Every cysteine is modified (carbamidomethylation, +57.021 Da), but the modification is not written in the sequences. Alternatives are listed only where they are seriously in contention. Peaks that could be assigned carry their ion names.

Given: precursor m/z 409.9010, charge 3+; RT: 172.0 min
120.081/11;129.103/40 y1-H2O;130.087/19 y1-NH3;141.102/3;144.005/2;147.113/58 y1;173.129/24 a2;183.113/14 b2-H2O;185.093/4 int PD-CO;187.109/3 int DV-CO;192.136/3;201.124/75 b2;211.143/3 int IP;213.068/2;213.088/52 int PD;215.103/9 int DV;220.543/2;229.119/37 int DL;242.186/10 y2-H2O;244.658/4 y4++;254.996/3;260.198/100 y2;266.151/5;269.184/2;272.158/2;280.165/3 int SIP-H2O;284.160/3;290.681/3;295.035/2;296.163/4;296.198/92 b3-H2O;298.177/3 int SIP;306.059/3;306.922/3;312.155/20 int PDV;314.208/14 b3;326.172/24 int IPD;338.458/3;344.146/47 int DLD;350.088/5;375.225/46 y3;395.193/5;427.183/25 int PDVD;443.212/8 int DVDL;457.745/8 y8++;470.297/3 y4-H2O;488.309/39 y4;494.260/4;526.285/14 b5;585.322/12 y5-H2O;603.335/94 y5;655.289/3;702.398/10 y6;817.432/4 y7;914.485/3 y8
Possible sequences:
  ISIPDVDLDLK: 0.99
PTMs: none | Formula: C55H94N12O19 | Monoisotopic mass: 1226.6758 Da | Matched intensity: 93% | Protein: Neuroblast differentiation-associated protein AHNAK (AHNAK, Q09666) | Precursor neutral mass: 1226.681 Da | Residues the ladder does not order: I1-S2

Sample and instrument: Species sampled: Homo sapiens. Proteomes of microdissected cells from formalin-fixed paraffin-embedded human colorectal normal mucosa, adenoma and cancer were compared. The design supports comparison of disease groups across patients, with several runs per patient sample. Experimental condition: material: colorectal tissue, microdissected cells (FFPE); clinical group: adenoma. The digesting enzyme was trypsin. Acquired with HCD fragmentation.